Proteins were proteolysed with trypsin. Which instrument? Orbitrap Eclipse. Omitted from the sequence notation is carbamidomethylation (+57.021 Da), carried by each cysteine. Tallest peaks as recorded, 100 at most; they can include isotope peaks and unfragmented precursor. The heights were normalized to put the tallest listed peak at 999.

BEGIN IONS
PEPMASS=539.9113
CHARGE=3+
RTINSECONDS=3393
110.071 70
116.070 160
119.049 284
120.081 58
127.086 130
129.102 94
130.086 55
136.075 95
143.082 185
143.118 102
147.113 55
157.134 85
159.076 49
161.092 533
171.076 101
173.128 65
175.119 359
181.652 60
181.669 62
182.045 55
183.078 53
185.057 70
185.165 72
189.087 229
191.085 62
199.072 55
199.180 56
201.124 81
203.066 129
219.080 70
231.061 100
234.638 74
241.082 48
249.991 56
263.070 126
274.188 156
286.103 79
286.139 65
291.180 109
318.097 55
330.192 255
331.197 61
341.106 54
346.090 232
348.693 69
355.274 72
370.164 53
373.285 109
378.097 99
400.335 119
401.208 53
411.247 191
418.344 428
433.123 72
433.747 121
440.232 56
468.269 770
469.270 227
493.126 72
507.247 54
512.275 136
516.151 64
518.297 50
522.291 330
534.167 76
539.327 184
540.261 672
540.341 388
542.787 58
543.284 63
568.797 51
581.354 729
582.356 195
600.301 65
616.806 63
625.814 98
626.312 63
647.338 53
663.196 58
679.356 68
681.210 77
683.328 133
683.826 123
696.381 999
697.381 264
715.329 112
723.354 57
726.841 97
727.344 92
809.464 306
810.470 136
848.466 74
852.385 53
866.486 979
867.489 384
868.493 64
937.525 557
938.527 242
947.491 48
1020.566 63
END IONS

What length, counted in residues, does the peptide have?
Length: 15 residues.

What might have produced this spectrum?
TSDDDM[+15.9949]AGLDLGHVR
Conf.: secure, 99%

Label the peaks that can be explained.
ion	m/z
y6	696.381
y8	866.486
y4	468.269
y5	581.354
y9	937.525
a2	161.092
y8 isotope	867.489
y1	175.119
y7	809.464
y6 isotope	697.381
y9 isotope	938.527
internal-DDD	346.090
b2	189.087
y4 isotope	469.270
y5 isotope	582.356
y3	411.247
y2	274.188
y7 isotope	810.470
y13-CH4SO^2	683.328
internal-SD	203.066
internal-DM[+15.9949]	263.070
y13-CH4SO^2 isotope	683.826
y8^2	433.747
y13^2	715.329
y5^2	291.180
b2-H2O	171.076
internal-DD	231.061
internal-DDM[+15.9949]	378.097
b3-H2O	286.103
b6	681.210
b5	534.167
y8-H2O	848.466
y4^2	234.638
internal-DDDM[+15.9949]	493.126
internal-SDDD	433.123
immonium H	110.071
internal-M[+15.9949]A	219.080
internal-SD-H2O	185.057
y6^2	348.693
y6-NH3	679.356
y11^2	600.301
internal-GLD	286.139
y8 2nd isotope	868.493
y10-CH4SO	1020.566
y10^2 isotope	543.284
internal-M[+15.9949]A-CO	191.085
b6-H2O	663.196
y10^2	542.787
internal-SDD	318.097

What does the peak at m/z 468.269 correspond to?
The ion at m/z 468.269 is y4, corresponding to the last 4 residues (GHVR), charge 1+.

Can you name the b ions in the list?
b2, b5 and b6.